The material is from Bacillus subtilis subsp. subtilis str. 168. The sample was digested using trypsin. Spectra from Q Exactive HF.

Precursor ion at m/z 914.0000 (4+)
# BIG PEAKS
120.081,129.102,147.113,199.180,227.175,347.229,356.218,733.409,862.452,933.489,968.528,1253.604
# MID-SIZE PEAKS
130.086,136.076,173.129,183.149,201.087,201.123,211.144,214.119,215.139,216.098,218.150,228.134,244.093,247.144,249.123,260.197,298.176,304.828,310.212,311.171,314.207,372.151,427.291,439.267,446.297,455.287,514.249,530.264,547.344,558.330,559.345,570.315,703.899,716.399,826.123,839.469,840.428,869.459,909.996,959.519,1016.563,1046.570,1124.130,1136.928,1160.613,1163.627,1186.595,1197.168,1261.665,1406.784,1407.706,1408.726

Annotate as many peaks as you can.
mz,ion
147.113,y1+ +K
260.197,y2+ +I
347.229,y3+ +S
446.297,y4+ +V
547.344,y5+ +T
733.409,y7+ +GE
862.452,y8+ +E
933.489,y9+ +A
1046.570,y10+ +L
1160.613,y11+ +N
1261.665,y12+ +T
1408.726,y13+ +F
909.996,y17++
227.175,b2+ +LL
356.218,b3+ +E
455.287,b4+ +V
570.315,b5+ +D
869.459,b8+ +LDA
968.528,b9+ +V
1406.784,b13+
703.899,b13++
129.102,y1-H2O+
130.086,y1-NH3+
215.139,y4-NH3++
959.519,b18-H2O++
199.180,a2+
427.291,a4+
173.129,internal SL-CO
183.149,internal PI-CO
201.087,internal AE
201.123,internal SL
211.144,internal PI
214.119,internal NV
216.098,internal TN
228.134,internal NL
247.144,internal VF
249.123,internal FT
298.176,internal PSL
310.212,internal PIV
311.171,internal PNV
439.267,internal VKPN
530.264,internal PSLMT
558.330,internal PIVFT
120.081,imm. F

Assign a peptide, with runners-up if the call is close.
LLEVDLDAVKPNVPSLMTPIVFTNLAEGETVSIK, very strong, 99%

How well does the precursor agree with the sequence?
That is an error of +0.7 ppm, since the calculated m/z is 913.9994.

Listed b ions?
b2, b3, b4, b5, b8, b9 and b13.

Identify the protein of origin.
PTS system glucose-specific EIICBA component (ptsG, P20166), residues 649 to 682.